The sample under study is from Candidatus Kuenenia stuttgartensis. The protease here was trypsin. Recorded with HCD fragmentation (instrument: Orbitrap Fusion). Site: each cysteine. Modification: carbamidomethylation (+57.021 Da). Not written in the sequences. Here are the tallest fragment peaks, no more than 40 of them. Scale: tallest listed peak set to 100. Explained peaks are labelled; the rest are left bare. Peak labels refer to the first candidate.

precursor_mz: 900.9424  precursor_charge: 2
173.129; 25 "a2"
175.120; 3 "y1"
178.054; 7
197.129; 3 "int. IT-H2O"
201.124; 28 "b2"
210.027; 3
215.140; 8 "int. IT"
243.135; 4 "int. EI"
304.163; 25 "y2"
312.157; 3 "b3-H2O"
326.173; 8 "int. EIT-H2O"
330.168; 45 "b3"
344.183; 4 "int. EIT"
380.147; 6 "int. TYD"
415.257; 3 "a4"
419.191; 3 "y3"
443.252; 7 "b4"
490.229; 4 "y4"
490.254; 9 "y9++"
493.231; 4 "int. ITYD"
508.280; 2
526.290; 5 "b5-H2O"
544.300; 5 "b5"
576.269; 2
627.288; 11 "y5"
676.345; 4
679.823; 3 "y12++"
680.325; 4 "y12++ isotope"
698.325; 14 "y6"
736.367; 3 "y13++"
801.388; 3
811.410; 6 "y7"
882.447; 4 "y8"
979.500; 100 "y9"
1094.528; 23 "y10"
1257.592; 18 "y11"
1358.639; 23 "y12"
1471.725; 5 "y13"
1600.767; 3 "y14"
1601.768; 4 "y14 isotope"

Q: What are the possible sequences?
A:
1) TVEITYDPALAHADER (0.99)

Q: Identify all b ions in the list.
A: b2, b3, b4 and b5.

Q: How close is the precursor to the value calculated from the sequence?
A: The theoretical m/z is 900.9418, which gives an error of +0.7 ppm.